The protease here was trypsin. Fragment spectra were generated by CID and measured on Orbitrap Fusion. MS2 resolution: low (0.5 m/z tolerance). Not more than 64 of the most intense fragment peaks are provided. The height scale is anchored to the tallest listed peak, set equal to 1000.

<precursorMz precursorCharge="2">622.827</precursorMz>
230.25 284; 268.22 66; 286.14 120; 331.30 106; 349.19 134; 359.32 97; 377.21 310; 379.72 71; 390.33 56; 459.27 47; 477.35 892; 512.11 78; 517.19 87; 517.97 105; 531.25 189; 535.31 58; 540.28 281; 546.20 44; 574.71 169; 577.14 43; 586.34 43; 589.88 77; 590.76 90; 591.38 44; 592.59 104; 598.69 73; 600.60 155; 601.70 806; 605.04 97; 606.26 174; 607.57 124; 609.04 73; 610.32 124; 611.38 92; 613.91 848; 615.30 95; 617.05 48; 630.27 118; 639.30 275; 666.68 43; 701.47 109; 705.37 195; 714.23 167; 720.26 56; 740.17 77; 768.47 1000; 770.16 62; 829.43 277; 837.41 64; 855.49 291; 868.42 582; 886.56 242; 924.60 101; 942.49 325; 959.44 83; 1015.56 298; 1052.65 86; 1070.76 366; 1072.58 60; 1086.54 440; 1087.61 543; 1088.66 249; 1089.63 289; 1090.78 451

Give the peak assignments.
- 230.25: y4-H2O^2
- 286.14: y2-NH3
- 349.19: a1
- 377.21: b1
- 390.33: y3
- 459.27: y4-H2O
- 477.35: y4
- 540.28: b2
- 606.26: y5
- 613.91: prec-H2O^2
- 639.30: b3
- 705.37: y6
- 768.47: b4
- 837.41: b5-H2O
- 855.49: b5
- 868.42: y7
- 942.49: b6

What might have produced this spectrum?
[+229.1629]-FYVESSQR
ID confidence: 0.99

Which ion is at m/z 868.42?
Peak at m/z 868.42, assigned y7: the last 7 residues (YVESSQR), charge 1+.